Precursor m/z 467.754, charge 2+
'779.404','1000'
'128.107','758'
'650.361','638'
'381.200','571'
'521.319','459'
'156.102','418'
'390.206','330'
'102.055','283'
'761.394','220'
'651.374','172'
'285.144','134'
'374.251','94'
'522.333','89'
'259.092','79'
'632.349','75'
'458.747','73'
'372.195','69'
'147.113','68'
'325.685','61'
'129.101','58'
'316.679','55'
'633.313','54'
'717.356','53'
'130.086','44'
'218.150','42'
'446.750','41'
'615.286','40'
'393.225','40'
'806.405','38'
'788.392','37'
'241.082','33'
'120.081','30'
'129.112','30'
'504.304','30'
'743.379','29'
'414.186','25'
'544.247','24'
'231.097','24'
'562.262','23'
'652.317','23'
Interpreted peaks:
* 147.113 = y1
* 218.150 = y2
* 374.251 = y3
* 521.319 = y4
* 650.361 = y5
* 325.685 = y5++
* 779.404 = y6
* 390.206 = y6++
* 156.102 = b1
* 285.144 = b2
* 414.186 = b3
* 717.356 = b5
* 788.392 = b6
* 129.101 = y1-H2O
* 130.086 = y1-NH3
* 632.349 = y5-H2O
* 316.679 = y5-H2O++
* 761.394 = y6-H2O
* 381.200 = y6-H2O++
* 128.107 = a1
* 458.747 = prec-H2O++
* 231.097 = int. EE-CO
* 241.082 = int. EE-H2O
* 259.092 = int. EE
* 562.262 = int. EEFR
* 102.055 = imm E
* 120.081 = imm F
* 129.112 = imm R
Plausible peptides:
- [Acetyl]-LEEFRAK (confidence 40%)
- [Acetyl]-IEEFRAK (confidence 40%)
- something else (confidence 20%)
Neutral mass: 933.493 Da

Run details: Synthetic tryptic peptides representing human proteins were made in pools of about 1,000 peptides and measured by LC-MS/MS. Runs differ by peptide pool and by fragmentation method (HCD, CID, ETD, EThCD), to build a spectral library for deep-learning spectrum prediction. Sample conditions: run type: standard; material: synthetic tryptic peptide pool. Instrument: Orbitrap Fusion ETD; fragmentation: HCD. Origin: chemical peptide synthesis.